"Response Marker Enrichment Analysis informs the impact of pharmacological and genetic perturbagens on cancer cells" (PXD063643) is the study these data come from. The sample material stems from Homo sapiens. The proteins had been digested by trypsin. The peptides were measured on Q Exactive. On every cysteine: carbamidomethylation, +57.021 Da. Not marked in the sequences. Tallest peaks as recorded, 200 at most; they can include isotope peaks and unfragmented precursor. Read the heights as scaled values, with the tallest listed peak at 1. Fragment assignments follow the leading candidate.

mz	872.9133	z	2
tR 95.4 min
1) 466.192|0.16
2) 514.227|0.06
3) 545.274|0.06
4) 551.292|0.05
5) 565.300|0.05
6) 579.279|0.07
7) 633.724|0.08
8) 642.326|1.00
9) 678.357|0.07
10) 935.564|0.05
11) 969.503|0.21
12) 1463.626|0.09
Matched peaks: 545.27 is y4; 642.33 is y5 +P; 969.50 is y8 +VLD; 466.19 is b5-98; 579.28 is b6-98; 678.36 is b7-98
Rank 1: (+42.01)-AGS(+79.97)PELVVLDPPWDK
Reliability: 90%
Molecular formula: C77H118N17O27P; Theoretical neutral mass: 1743.8121 Da; Intensity explained: 80%; From protein: Kinetochore-associated protein NSL1 homolog (NSL1, Q96IY1); Residues: 2-16; Observed mass: 1743.812 Da